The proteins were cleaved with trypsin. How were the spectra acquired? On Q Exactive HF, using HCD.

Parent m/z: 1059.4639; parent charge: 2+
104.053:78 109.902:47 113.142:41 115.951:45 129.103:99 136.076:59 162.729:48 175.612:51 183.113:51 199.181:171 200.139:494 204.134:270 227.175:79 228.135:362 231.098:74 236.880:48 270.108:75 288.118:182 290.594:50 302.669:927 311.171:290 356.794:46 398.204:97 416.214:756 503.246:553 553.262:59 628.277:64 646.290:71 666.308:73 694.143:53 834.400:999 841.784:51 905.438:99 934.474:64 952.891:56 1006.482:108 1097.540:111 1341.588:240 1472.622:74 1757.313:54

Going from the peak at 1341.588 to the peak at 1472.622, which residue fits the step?
The gap is 131.034, which matches methionine (M), residue mass 131.040.

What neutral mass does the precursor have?
The calculation (m/z − 1.00728) × 2 returns 2116.913 Da.

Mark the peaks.
y(8) (834.400); y(4) (416.214); y(5) (503.246); a(2) (200.139); b(2) (228.135); b(3)-H2O (311.171); y(2) (204.134); y(13) (1341.588); internal-TEG (288.118); y(10) (1006.482); y(1)-H2O (129.103); y(9) (905.438); y(4)-H2O (398.204); imm. M (104.053); internal-PDG (270.108); y(14) (1472.622); internal-TE (231.098); y(6) (666.308); b(6) (646.290); b(6)-H2O (628.277); imm. Y (136.076)

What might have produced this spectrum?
{"NLTEGMMGYDTAPAYSPDGK": "99%"}

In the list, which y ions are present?
y2, y4, y5, y6, y8, y9, y10, y13 and y14.

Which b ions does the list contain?
b2 and b6.

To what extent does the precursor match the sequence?
The calculated m/z equals 1059.4614; accordingly, the error equals +2.4 ppm.